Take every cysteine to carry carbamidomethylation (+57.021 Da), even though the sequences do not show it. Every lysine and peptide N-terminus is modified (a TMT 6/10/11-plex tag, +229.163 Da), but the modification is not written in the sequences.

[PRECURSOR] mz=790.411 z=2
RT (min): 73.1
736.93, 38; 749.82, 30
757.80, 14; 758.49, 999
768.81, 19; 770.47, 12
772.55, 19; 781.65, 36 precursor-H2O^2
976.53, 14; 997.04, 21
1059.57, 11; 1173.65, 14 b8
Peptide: NLM(ox)AQLQETMR (tentative)
Neutral mass: 1578.807 Da

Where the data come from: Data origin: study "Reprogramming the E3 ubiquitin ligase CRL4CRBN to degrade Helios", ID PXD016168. Sample from Homo sapiens. Experimental condition: run type: fraction series; strain: Jurkat; material: cells; health: T-cell acute lymphoblastic leukemia cell line; time: 4 hours; tmt channels: vehicle (DMSO) x3, ALV1 1 µM, ALV2 1 µM; fraction: 10. Proteins were proteolysed with trypsin. Fragment spectra were generated by CID and measured on Orbitrap Fusion Lumos. Expect fragment mass errors of up to 0.5 m/z.